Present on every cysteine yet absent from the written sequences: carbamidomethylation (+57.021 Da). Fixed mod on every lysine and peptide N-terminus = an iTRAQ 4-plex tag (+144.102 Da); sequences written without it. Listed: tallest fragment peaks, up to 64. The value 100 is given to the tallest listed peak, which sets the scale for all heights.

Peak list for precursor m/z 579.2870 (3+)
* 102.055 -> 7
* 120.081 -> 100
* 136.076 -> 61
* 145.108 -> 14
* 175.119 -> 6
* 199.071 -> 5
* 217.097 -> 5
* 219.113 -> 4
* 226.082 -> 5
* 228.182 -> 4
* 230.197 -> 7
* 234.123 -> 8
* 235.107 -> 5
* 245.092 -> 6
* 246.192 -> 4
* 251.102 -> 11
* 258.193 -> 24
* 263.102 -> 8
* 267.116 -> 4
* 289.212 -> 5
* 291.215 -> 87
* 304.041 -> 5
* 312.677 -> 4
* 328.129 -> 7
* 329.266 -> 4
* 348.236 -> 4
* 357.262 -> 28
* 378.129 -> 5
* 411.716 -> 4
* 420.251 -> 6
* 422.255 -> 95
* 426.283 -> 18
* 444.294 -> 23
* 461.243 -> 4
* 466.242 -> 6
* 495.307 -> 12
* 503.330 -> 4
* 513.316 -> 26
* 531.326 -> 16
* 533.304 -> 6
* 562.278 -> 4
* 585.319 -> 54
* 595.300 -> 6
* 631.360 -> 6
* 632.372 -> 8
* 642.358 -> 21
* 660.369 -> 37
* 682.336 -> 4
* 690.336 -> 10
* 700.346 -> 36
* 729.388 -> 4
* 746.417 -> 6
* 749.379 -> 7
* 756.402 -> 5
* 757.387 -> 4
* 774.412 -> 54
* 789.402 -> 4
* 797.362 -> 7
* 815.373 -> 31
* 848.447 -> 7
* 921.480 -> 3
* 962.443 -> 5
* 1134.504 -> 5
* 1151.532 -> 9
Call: LVSSENFDDYMK
Match probability: 0.99
Elemental formula: C71[13C]6H118N16[15N]2O25S | Calculated mass: 1734.8378 Da | Precursor mass error: +0.8 ppm | Cleavages seen: 11 of 11 | Protein: Fatty acid-binding protein, adipocyte (Fabp4, P04117) | Position in protein: 11-22 | Organism: Mus musculus | Measured neutral mass: 1734.839 Da | Order not fixed by the main ion series: none
Fragment matches: [(291.215, "y1 +K"), (422.255, "y2 +M"), (585.319, "y3 +Y"), (700.346, "y4 +D"), (815.373, "y5 +D"), (962.443, "y6 +F"), (258.193, "b1 +L"), (357.262, "b2 +V"), (444.294, "b3 +S"), (531.326, "b4 +S"), (660.369, "b5 +E"), (774.412, "b6 +N"), (921.480, "b7 +F"), (1151.532, "b9 +DD"), (682.336, "y4-H2O"), (797.362, "y5-H2O"), (426.283, "b3-H2O"), (513.316, "b4-H2O"), (642.358, "b5-H2O"), (756.402, "b6-H2O"), (757.387, "b6-NH3"), (1134.504, "b9-NH3"), (230.197, "a1"), (329.266, "a2"), (503.330, "a4"), (632.372, "a5"), (746.417, "a6"), (235.107, "internal-FD-CO"), (263.102, "internal-FD"), (378.129, "internal-FDD"), (102.055, "immonium E"), (120.081, "immonium F"), (136.076, "immonium Y"), (145.108, "intact tag")]

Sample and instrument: Sample origin: Mus musculus. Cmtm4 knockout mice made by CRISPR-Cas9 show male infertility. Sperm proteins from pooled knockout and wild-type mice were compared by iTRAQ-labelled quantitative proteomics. Sample details: material: sperm; itraq mix: Cmtm4 knockout and wild type. Digestion: trypsin. Acquired on Q Exactive.